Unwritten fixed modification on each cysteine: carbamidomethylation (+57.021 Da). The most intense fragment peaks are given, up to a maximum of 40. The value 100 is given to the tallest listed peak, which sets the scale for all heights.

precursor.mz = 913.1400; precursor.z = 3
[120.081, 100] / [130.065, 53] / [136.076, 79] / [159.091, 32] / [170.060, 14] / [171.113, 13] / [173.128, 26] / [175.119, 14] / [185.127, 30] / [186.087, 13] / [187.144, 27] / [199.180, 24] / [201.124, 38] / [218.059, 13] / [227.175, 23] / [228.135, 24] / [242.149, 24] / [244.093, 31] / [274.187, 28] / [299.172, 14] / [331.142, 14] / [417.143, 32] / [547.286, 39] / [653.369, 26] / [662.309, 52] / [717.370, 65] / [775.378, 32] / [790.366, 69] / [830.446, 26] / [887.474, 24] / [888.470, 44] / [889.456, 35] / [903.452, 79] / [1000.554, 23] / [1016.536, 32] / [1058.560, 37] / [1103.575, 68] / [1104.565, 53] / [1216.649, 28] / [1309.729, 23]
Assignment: RN(deam)DFQLIGIQDGYLSLLQDSGEVR
Reliability: 45%
Other candidates: RNDFQ(deam)LIGIQDGYLSLLQDSGEVR (prob. 30%); RNDFQLIGIQDGYLSLLQDSGEVR at M+1 (prob. 10%)
Organism: Homo sapiens
Neutral mass: 2736.398 Da
Ion assignments (top candidate):
  175.119 y1
  274.187 y2
  547.286 y5
  662.309 y6
  790.366 y7
  903.452 y8
  1016.536 y9
  1103.575 y10
  1216.649 y11
  775.378 b6
  888.470 b7
  1058.560 b9
  171.113 IG internal
  173.128 LS-CO internal
  199.180 LI-CO internal
  201.124 LS internal
  227.175 LI internal
  242.149 QL internal
  244.093 QD internal
  299.172 GIQ internal
  120.081 imm. F
  136.076 imm. Y

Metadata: The sample originates from Homo sapiens. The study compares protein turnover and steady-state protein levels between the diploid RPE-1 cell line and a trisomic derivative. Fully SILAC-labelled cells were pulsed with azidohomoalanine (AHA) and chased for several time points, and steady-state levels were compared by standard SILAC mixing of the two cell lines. The peptides come from proteins digested with trypsin. Fragment ions were generated by HCD.